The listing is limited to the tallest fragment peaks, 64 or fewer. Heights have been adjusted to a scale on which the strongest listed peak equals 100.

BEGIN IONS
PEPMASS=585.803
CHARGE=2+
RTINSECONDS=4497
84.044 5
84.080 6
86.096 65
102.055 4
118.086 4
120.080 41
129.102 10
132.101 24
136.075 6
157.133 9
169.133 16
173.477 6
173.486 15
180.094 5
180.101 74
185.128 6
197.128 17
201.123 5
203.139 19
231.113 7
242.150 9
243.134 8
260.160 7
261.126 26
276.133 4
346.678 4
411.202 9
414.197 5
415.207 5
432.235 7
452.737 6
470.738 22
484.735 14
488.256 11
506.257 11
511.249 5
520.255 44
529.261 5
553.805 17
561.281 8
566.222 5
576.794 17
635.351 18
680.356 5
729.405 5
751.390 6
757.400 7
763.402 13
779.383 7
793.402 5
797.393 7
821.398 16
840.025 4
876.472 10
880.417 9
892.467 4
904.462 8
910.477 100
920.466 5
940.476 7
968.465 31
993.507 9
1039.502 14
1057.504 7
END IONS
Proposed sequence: LM[Oxidation]FQREFAL
Confidence in the match: confident
Modifications: oxidation on M2; Molecular formula: C54H83N13O14S; Calculated mass: 1169.5903 Da; Matched intensity: 65%; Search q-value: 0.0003; From protein: Dimethyladenosine transferase (DIMT1, Q9UNQ2); Protein positions: 153-161; Taxon: Homo sapiens; Precursor neutral mass: 1169.591 Da; Order not shown by the fragments: none
Annotation:
mz,ion
132.101,y1 +L
203.139,y2 +A
635.351,y5 +REF
763.402,y6 +Q
910.477,y7 +F
1057.504,y8 +M[Oxidation]
529.261,y8^2
261.126,b2 +LM[Oxidation]
346.678,b5^2 +FQR
821.398,b6 +E
411.202,b6^2
968.465,b7 +F
484.735,b7^2
1039.502,b8 +A
520.255,b8^2
185.128,y2-H2O
892.467,y7-H2O
993.507,y8-CH4SO
197.128,b2-CH4SO
757.400,b6-CH4SO
904.462,b7-CH4SO
511.249,b8-H2O^2
793.402,a6
940.476,a7
553.805,parent-CH4SO^2
576.794,parent-H2O^2
276.133,int(FQ)
432.235,int(FQR)
561.281,int(FQRE)
84.044,immonium E-H2O
86.096,immonium L/I
102.055,immonium E
120.080,immonium F

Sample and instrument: The sample derives from Homo sapiens. Sample details: run type: fraction series; strain: SK-N-MC expressing HLA-A*02:01; material: cells; health: Ewing sarcoma; treatment: interferon gamma; dose: 100 IU/mL; time: 24 h; extract: HLA class I peptides (bb7.2 immunoprecipitation); fraction: 2. The experiment did not involve protease digestion of the sample. Acquisition details: instrument Orbitrap Fusion, fragmentation HCD.